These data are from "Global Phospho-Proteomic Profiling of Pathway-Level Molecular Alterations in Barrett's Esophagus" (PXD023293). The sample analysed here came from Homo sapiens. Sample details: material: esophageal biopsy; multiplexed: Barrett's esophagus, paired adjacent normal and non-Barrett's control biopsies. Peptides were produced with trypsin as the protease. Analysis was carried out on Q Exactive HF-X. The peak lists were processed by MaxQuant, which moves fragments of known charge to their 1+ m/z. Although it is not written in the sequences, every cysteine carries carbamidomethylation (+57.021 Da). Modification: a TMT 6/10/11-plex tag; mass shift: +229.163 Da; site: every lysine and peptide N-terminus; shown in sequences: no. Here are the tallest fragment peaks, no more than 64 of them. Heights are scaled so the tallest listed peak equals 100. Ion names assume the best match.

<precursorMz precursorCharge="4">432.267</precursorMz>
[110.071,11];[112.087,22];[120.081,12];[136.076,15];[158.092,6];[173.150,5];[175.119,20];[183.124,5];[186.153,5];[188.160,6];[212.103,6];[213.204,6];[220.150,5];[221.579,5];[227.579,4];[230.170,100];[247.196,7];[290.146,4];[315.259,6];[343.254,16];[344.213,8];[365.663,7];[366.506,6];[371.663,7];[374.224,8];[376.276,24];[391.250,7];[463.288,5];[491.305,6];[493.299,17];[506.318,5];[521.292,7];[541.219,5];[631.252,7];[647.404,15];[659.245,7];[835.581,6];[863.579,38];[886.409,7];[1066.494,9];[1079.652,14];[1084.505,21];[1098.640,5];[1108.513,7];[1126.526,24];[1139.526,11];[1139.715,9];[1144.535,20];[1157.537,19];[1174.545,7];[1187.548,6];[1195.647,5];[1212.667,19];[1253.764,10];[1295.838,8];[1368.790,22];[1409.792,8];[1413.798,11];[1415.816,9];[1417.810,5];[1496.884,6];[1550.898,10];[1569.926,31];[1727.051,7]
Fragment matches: 112.087: immonium R-NH3; 136.076: immonium Y; 230.170: cleaved tag; 315.259: a1; 343.254: b1; 376.276: y1; 491.305: y2; 506.318: b2; 647.404: y3; 835.581: a3; 863.579: b3; 1079.652: b5
Possible sequences:
1. IYKTDRDK, 99%
PTMs: only the fixed ones
Formula: C69[13C]12H135N16[15N]3O21
Matched intensity: 35%
Bond coverage: 6 of 7
Protein's organism: Homo sapiens